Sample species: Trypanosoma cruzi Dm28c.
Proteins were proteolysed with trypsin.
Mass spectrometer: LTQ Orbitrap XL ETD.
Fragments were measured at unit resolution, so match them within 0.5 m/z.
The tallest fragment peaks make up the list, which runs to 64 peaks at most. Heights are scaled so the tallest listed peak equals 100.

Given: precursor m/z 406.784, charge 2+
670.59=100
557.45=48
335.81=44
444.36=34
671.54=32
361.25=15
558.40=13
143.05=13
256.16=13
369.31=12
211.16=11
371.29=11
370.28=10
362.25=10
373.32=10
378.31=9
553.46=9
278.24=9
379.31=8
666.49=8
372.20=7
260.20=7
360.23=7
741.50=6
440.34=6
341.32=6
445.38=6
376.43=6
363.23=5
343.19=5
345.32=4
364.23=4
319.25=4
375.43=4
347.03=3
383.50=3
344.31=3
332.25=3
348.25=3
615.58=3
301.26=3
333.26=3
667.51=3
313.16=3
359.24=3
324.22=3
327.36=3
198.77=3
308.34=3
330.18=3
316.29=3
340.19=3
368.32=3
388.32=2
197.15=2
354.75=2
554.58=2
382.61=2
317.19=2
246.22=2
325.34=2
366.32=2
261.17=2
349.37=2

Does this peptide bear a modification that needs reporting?
No reportable modification.

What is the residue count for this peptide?
8 amino acid residues.

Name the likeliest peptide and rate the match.
AALLALIK - 99%

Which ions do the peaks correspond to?
y6 670.59, y5 557.45, y6^2+ 335.81, y4 444.36, y6 isotope 671.54, y5 isotope 558.40, b2 143.05, b3 256.16, b4 369.31, y7^2+ 371.29, y3 373.32, b6 553.46, b7 666.49, y2 260.20, y7 741.50, b5 440.34, a4 341.32, y4 isotope 445.38, b7 isotope 667.51, b6 isotope 554.58

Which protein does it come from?
Carnitine/choline acetyltransferase (TCDM_04302, V5BH74), residues 476 to 483.